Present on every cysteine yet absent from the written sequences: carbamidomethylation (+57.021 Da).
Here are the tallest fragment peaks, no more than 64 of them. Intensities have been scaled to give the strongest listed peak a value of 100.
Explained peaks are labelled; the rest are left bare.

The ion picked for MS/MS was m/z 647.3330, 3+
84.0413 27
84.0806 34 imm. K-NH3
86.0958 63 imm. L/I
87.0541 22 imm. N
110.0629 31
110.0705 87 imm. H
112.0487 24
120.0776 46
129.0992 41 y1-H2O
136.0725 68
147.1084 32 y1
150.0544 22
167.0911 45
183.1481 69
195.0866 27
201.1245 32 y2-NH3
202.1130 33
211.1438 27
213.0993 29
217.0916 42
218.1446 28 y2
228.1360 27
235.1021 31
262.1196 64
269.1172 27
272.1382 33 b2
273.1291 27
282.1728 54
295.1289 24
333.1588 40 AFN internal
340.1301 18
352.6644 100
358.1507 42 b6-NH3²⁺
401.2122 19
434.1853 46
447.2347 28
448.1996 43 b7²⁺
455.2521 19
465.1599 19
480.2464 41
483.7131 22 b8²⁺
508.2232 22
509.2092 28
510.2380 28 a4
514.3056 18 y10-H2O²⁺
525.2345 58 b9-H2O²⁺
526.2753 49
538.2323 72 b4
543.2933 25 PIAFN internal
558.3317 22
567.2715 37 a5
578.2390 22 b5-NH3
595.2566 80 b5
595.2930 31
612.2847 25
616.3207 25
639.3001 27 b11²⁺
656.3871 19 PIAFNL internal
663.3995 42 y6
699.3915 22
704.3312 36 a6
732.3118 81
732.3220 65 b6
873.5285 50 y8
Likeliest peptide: DREHGHYATPIAFNLAK
Reliability: 0.99
Molecular formula: C87H130N26O25; Monoisotopic mass: 1938.9700 Da; Bond coverage: 10 of 16; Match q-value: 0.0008; From protein: Arginine--tRNA ligase (argS, P56128); Protein positions: 24-40; Residues the ladder does not order: D1-R2, E3-H4, P10-I11, A12-L15

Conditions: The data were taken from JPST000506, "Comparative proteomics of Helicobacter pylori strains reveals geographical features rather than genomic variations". Conditions of this sample: organism: Helicobacter pylori. The enzyme used for digestion was trypsin.